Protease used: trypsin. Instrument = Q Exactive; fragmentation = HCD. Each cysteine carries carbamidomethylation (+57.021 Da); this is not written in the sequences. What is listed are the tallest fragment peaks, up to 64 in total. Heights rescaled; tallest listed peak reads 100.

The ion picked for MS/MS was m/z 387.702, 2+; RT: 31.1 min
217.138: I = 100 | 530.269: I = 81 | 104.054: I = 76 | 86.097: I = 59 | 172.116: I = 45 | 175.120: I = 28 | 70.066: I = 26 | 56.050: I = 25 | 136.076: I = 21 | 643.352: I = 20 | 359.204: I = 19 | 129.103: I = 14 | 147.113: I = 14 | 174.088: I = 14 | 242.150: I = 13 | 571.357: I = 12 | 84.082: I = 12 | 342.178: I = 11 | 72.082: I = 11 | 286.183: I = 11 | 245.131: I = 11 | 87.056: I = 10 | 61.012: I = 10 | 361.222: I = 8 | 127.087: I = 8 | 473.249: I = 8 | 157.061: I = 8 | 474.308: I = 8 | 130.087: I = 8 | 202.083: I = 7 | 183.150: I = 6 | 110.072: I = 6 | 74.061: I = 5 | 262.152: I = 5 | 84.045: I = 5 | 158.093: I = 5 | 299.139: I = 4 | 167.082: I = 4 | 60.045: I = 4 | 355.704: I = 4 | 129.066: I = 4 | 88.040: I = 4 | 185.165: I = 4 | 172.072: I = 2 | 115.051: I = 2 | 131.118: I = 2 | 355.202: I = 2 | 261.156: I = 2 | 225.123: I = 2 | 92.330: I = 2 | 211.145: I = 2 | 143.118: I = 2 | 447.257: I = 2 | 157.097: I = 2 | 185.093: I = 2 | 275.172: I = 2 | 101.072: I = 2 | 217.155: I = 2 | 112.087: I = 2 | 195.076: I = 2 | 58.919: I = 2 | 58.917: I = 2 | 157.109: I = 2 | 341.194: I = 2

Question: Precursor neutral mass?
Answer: The m/z less the proton mass (1.00728), all multiplied by 2, is 773.389 Da.

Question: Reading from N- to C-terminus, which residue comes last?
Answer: It is arginine (R).

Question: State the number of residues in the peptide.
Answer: Peptide length = 7 residues.

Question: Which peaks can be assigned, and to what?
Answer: S immonium 60.045, P immonium 70.066, L/I immonium 86.097, N immonium 87.056, M immonium 104.054, R-NH3 immonium 112.087, int. PS-CO 157.097, y1-H2O 157.109, y1-NH3 158.093, int. PS-H2O 167.082, int. GN 172.072, y1 175.120, int. PS 185.093, a2 217.138, b2 245.131, y2 262.152, y3-H2O 341.194, y3-NH3 342.178, y3 359.204, y4 473.249, y5 530.269, y6 643.352

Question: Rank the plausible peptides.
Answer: MLGNPSR
Chance of being right: 99%
Other possibilities: n/a

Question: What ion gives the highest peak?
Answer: Peak m/z 217.138 -> a2: the first 2 residues (ML), charge 1+, minus CO.

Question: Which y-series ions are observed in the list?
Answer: y1, y2, y3, y4, y5 and y6.